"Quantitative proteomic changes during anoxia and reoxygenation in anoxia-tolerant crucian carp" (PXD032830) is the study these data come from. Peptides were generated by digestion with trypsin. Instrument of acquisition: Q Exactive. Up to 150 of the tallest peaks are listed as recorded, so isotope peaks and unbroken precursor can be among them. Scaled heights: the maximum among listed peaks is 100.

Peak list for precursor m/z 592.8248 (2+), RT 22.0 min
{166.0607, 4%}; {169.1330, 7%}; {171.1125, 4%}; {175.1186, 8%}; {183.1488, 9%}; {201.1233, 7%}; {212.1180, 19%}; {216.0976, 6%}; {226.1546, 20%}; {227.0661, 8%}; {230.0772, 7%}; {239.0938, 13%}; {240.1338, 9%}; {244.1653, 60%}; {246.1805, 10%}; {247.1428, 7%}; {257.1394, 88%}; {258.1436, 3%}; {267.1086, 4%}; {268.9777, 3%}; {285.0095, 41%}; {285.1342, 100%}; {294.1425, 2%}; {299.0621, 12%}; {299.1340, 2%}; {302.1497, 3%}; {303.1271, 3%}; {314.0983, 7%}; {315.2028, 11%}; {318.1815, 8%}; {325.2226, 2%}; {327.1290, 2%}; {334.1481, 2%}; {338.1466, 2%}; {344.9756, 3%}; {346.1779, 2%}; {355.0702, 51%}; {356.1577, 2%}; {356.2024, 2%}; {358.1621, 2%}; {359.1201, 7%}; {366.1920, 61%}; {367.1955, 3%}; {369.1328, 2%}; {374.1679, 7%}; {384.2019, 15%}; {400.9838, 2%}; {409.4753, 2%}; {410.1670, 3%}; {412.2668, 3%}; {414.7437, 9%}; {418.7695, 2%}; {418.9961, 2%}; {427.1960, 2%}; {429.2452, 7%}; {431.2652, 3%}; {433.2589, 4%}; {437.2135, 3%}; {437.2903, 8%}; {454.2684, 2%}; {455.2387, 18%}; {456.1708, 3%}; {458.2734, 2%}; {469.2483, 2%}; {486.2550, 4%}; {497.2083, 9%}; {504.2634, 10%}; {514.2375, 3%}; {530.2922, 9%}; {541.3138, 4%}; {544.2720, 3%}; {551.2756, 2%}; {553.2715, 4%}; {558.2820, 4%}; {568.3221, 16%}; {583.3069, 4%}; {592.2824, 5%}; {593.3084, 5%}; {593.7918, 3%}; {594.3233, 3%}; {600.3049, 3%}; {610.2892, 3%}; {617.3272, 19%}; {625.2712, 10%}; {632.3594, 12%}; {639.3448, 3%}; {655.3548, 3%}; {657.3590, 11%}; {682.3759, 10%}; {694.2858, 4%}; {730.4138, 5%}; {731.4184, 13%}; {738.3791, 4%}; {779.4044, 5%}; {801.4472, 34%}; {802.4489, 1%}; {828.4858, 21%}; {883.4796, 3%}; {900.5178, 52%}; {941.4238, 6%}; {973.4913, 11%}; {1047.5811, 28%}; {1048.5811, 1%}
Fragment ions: 244.1653 = y2, 315.2028 = y3, 429.2452 = y4, 530.2922 = y5, 617.3272 = y6, 730.4138 = y7, 801.4472 = y8, 900.5178 = y9, 1047.5811 = y10, 285.1342 = b2, 384.2019 = b3, 455.2387 = b4, 568.3221 = b5, 655.3548 = b6, 226.1546 = y2-H2O, 600.3049 = y6-NH3, 883.4796 = y9-NH3, 366.1920 = b3-H2O, 257.1394 = a2, 171.1125 = VA internal, 201.1233 = LS internal, 216.0976 = TN internal, 247.1428 = FV internal, 303.1271 = STN internal, 318.1815 = FVA internal, 374.1679 = STNA internal, 431.2652 = FVAL internal, 258.1436 = a2 13C, 367.1955 = b3-H2O 13C, 802.4489 = y8 13C, 1048.5811 = y10 13C
Putative peptide: HFVALSTNAPK - very high
PTMs: none; Molecular formula: C54H85N15O15; Intensity explained: 56%; Backbone bonds with an ion: 9 of 10; Neutral mass: 1183.635 Da; Order not shown by the fragments: P10-K11